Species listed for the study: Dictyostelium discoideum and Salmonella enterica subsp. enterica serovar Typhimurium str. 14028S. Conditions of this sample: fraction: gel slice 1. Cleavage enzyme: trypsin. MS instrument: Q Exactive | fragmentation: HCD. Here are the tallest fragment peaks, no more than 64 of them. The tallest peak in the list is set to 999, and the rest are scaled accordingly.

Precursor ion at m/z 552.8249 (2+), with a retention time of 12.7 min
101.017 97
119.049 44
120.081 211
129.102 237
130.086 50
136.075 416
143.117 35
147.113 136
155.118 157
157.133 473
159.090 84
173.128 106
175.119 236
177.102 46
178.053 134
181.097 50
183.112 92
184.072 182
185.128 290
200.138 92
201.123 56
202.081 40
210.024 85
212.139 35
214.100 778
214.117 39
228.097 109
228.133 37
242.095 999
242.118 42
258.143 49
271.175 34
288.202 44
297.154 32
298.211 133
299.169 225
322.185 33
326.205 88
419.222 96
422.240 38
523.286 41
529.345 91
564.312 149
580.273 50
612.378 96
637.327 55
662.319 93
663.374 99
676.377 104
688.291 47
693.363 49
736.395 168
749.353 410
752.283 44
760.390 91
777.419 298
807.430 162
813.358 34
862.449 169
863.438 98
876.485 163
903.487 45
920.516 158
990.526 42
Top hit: AILAVNTFQK 0.99
Mods: none | Theoretical neutral mass: 1103.6339 Da | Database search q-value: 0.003 | Source protein: AP-1 complex subunit beta (ap1b1, Q54X82) | Residues: 84-93 | Protein's organism: Dictyostelium discoideum
Peaks accounted for: 147.11 y1 | 422.24 y3 | 523.29 y4 | 637.33 y5 | 736.40 y6 | 807.43 y7 | 920.52 y8 | 185.13 b2 | 298.21 b3 | 129.10 y1-H2O | 130.09 y1-NH3 | 258.14 y2-NH3 | 903.49 y8-NH3 | 157.13 a2 | 120.08 immonium F